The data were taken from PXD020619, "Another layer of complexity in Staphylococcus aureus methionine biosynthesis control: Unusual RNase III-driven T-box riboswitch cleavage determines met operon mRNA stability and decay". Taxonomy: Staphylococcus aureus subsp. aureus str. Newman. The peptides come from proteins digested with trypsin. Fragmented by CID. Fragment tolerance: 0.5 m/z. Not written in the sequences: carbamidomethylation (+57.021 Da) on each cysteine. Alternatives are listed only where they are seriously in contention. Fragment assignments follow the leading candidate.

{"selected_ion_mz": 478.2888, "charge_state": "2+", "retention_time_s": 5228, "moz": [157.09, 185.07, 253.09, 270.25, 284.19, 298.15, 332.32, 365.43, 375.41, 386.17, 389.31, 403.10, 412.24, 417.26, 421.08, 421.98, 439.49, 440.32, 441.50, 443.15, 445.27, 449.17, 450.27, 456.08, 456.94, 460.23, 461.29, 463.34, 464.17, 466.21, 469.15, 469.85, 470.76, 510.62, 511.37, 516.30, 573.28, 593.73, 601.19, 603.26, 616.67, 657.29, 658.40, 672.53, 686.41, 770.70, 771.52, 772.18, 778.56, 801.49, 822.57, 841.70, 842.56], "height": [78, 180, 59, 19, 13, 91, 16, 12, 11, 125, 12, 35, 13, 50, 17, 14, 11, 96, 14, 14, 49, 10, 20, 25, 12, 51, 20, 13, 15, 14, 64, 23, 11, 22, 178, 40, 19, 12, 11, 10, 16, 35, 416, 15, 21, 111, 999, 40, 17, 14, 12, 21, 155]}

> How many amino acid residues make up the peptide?
The peptide has 9 residues.

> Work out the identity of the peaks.
157.09 = a2; 185.07 = b2; 253.09 = y2-NH3; 298.15 = b3; 386.17 = y7^2; 417.26 = a4; 440.32 = y4; 441.50 = y4+i; 445.27 = b4; 511.37 = y5; 516.30 = b5; 658.40 = y6; 686.41 = b7; 771.52 = y7; 842.56 = y8

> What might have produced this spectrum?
{"IALFAGIDK[+8.0142]": "99%"}

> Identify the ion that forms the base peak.
m/z 771.52 is y7: the last 7 residues (LFAGIDK), charge 1+.

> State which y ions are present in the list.
y4, y5, y6, y7 and y8.